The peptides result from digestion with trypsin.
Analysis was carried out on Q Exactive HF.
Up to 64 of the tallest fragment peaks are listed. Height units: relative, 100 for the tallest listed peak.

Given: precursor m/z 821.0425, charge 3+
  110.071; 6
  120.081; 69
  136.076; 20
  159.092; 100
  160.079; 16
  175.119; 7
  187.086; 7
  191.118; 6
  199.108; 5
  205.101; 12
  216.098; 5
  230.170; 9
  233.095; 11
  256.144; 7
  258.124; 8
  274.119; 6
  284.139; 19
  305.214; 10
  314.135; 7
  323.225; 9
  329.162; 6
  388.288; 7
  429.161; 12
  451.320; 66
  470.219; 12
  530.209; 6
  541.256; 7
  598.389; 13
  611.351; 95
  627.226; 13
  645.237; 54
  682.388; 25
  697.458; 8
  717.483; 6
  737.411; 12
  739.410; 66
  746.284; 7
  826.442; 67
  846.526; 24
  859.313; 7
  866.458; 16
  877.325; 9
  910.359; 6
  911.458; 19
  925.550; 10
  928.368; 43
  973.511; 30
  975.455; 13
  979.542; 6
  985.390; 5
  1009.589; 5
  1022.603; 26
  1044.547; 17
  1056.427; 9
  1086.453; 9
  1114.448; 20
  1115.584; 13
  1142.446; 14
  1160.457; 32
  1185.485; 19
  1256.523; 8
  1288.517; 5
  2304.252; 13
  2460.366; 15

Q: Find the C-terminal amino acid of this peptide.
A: That is lysine (K).

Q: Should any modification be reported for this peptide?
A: Yes, it has carbamidomethylation on C18 and a TMTpro tag on K19.

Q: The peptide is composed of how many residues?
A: Its length is 19 residues.

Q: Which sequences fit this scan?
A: MTPTDDTDPWWAAFSGAC[Carbamidomethyl]K[TMTpro]
Reliability: 99%

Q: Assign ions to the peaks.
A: 120.08 [immonium F], 159.09 [immonium W], 199.11 [TP internal], 205.10 [a2], 216.10 [SGA internal], 233.10 [b2], 256.14 [PW-CO internal], 258.12 [WA internal], 284.14 [PW internal], 305.21 [tag ion], 314.14 [PTD internal], 329.16 [WAA internal], 429.16 [PTDD internal], 451.32 [y1], 470.22 [PWW internal], 530.21 [PTDDT internal], 541.26 [PWWA internal], 611.35 [y2], 645.24 [PTDDTD internal], 682.39 [y3], 739.41 [y4], 826.44 [y5], 859.31 [b8-H2O], 877.33 [b8], 973.51 [y6], 1044.55 [y7], 1115.58 [y8], 1142.45 [b10-H2O], 1160.46 [b10]